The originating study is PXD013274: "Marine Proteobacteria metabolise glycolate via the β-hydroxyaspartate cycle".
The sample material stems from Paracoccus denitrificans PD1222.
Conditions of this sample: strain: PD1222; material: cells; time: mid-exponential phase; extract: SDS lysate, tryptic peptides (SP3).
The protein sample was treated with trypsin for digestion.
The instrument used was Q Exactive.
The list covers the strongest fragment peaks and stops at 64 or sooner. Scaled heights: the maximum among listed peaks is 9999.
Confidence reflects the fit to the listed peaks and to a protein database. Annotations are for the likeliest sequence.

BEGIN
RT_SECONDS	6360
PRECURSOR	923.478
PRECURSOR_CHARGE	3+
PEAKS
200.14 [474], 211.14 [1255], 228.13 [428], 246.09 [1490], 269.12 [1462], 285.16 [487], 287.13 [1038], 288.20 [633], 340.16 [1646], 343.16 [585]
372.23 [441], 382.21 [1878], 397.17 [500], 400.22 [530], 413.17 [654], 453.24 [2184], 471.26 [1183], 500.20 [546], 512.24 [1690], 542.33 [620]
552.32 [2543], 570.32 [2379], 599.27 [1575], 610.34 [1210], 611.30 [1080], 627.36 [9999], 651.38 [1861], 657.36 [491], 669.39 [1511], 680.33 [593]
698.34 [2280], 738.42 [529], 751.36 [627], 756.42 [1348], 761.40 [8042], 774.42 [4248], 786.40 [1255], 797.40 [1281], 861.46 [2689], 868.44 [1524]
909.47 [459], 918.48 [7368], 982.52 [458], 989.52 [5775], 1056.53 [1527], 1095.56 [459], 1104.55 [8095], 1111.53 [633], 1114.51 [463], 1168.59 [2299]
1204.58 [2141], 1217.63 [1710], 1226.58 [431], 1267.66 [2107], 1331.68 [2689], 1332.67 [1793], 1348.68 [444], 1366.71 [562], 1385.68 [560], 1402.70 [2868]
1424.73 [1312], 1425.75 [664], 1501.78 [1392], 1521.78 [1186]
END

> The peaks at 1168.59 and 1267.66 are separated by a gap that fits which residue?
Taking the difference yields 99.07, in agreement with valine (V), residue mass 99.07.

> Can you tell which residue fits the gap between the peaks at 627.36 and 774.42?
They sit 147.06 apart, and that matches phenylalanine (F) (residue mass 147.07).

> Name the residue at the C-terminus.
Residue: arginine (R).

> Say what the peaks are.
288.20	y(2)
627.36	y(5)
774.42	y(6)
861.46	y(7)
918.48	y(8)
989.52	y(9)
1104.55	y(10)
1217.63	y(11)
1331.68	y(12)
1402.70	y(13)
1501.78	y(14)
287.13	b(4)
400.22	b(5)
471.26	b(6)
570.32	b(7)
669.39	b(8)
756.42	b(9)
982.52	b(11)
1168.59	b(13)
1267.66	b(14)
1366.71	b(15)
610.34	y(5)-NH3
1385.68	y(13)-NH3
269.12	b(4)-H2O
382.21	b(5)-H2O
453.24	b(6)-H2O
552.32	b(7)-H2O
651.38	b(8)-H2O
738.42	b(9)-H2O
372.23	a(5)
200.14	int. NL-CO
228.13	int. NL
285.16	int. VAN
340.16	int. PNQ
343.16	int. NLD
413.17	int. PEGE
512.24	int. PEGEV
611.30	int. PEGEVV

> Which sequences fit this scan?
  GAGTIAVVSPEGEVVANLDAGSFPNQLR	0.99

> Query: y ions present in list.
y2, y5, y6, y7, y8, y9, y10, y11, y12, y13 and y14.

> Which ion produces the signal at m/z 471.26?
The ion b(6) gives the peak at m/z 471.26; it corresponds to the first 6 residues (GAGTIA), charge 1+.

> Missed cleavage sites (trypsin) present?
Zero missed sites.